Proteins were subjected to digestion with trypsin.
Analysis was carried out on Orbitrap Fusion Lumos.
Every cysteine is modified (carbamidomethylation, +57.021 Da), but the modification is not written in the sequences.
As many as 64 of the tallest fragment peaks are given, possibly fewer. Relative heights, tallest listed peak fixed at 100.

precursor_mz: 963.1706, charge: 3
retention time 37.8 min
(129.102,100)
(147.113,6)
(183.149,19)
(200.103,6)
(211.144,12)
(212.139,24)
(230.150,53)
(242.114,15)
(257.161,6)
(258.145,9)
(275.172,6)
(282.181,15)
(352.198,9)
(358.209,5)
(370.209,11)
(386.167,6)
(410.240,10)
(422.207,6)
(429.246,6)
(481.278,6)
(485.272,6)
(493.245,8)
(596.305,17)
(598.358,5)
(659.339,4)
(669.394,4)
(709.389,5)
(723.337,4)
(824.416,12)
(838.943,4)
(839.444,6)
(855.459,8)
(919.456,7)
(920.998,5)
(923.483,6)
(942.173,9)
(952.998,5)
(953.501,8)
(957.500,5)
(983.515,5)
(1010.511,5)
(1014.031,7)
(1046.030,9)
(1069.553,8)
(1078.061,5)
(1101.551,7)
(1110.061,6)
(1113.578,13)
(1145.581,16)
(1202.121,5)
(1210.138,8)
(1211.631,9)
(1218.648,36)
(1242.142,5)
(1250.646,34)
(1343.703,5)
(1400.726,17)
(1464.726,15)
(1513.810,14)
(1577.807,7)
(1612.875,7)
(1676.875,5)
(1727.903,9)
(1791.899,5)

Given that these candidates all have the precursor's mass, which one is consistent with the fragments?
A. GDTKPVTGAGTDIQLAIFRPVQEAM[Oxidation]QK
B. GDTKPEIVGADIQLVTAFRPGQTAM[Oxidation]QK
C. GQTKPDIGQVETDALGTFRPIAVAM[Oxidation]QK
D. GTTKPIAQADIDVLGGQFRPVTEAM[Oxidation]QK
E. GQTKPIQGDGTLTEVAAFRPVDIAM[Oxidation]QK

Best fit: D
Matching b and y ions: 5 for A, 5 for B, 5 for C, 23 for D and 5 for E.

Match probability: 99%
Identified fragments:
129.102,y1-H2O
147.113,y1
242.114,b3-H2O
257.161,y2-H2O
258.145,y2-NH3
275.172,y2
282.181,internal PIA
358.209,y3-CH4SO
370.209,b4-H2O
386.167,internal AQAD
410.240,internal PIAQ
422.207,y3
429.246,y4-CH4SO
481.278,internal PIAQA
485.272,b5
493.245,y4
596.305,internal PIAQAD
598.358,b6
659.339,y6-CH4SO
669.394,b7
723.337,y6
838.943,y15++
839.444,y15++ 13C
855.459,y8-CH4SO
919.456,y8
920.998,y17-CH4SO++
952.998,y17++
953.501,y17++ 13C
957.500,p-NH3+++
983.515,b10
1010.511,y18++
1014.031,y19-CH4SO++
1046.030,y19++
1078.061,y20-CH4SO++
1101.551,y20-NH3++
1110.061,y20++
1113.578,y21-CH4SO++
1145.581,y21++
1202.121,y22++
1211.631,b12
1218.648,y23-CH4SO++
1242.142,y23-NH3++
1250.646,y23++
1343.703,y12-CH4SO
1400.726,y13-CH4SO
1464.726,y13
1513.810,y14-CH4SO
1577.807,y14
1612.875,y15-CH4SO
1676.875,y15
1727.903,y16-CH4SO
1791.899,y16